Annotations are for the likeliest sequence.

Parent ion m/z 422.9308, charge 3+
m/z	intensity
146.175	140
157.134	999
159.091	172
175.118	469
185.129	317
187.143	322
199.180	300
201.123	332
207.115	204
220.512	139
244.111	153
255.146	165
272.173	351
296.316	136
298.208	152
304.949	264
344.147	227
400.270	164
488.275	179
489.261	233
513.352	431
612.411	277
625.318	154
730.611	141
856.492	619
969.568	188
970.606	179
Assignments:
y1 +R	175.118
y2 +P	272.173
y3 +K	400.270
y4 +I	513.352
y5 +V	612.411
y7 +DE	856.492
y8 +I	969.568
b2 +LA	185.129
b3 +I	298.208
y2-17	255.146
a2	157.134
int(DEV)	344.147
Plausible peptides:
1) LAIIDEVIKPR (prob. 99%)
Mods: none; Chemical formula: C58H103N15O16; Calculated mass: 1265.7707 Da; Error: -0.1 ppm; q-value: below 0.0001; Protein: Adenosine deaminase (add, P63907); Residues: 346-356; Organism: Mycobacterium tuberculosis

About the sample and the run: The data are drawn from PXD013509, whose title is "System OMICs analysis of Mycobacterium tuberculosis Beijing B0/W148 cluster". The biological material was derived from Mycobacterium tuberculosis. Proteogenomic and multi-omics characterisation of Mycobacterium tuberculosis strain RUS_B0, a representative of the Beijing B0/W148 cluster, compared with reference strain H37Rv. Label-free proteomics of cultured cells was combined with genome and RNA-seq data to find expression differences, correct gene start sites and identify new genes; the H37Rv proteome came from a separate dataset. Recorded for this sample: material: cells; medium: Middlebrook 7H9 with OADC; extract: whole-cell lysate, in-gel trypsin digest. The digest was prepared with trypsin. The mass spectrometer was Q Exactive.